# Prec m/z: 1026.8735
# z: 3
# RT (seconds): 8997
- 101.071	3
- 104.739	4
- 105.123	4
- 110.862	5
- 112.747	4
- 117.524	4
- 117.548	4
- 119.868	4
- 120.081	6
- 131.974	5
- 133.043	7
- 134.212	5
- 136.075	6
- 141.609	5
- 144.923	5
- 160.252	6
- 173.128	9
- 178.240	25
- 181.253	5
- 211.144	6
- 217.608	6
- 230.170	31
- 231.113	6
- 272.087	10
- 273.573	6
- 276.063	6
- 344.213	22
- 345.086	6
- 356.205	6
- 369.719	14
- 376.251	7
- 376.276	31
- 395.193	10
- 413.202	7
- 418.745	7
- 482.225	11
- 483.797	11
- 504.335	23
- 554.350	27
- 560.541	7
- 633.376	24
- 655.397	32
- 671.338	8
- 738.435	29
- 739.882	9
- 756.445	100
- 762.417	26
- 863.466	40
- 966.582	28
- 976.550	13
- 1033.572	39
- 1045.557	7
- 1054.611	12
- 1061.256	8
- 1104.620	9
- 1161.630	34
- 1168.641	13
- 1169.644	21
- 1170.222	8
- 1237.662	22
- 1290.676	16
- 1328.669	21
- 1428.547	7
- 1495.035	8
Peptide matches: {"[+229.1629]-NPLTTPLSDC[+57.0215]IFTVEGAGLTEEQK[+229.1629]": "confident, 99%"}
Modifications: a TMT 6/10/11-plex tag on the N-terminus, carbamidomethylation on C10 and a TMT 6/10/11-plex tag on K24
Molecular formula: C129[13C]8H222N30[15N]2O45S
Calculated monoisotopic mass: 3077.5997 Da
Precursor mass error: -0.3 ppm
Explained intensity: 64%
Species: Felis catus
Precursor neutral mass: 3077.599 Da
Residues the ladder does not order: P2-L3, P6-L7, S8-D9, I11-V14, G16-A17
Explained peaks: 101.071 imm Q, 120.081 imm F, 133.043 imm C(cam), 211.144 internal PL, 230.170 whole tag, 276.063 internal DC[+57.0215], 344.213 b1, 376.276 y1, 413.202 internal PLSD, 504.335 y2, 554.350 b3, 633.376 y3, 655.397 b4, 738.435 b5-H2O, 756.445 b5, 762.417 y4, 863.466 y5, 966.582 b7, 976.550 y6, 1033.572 y7, 1161.630 y9, 1168.641 b9, 1290.676 y10, 1328.669 b10

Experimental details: The sample derives from Felis catus. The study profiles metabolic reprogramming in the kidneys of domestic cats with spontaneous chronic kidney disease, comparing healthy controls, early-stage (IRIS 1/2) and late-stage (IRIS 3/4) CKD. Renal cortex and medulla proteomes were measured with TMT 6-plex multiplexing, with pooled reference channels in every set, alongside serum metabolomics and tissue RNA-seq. Sample conditions: material: kidney medulla. The peptides result from digestion with trypsin. The data come from Orbitrap Fusion Lumos.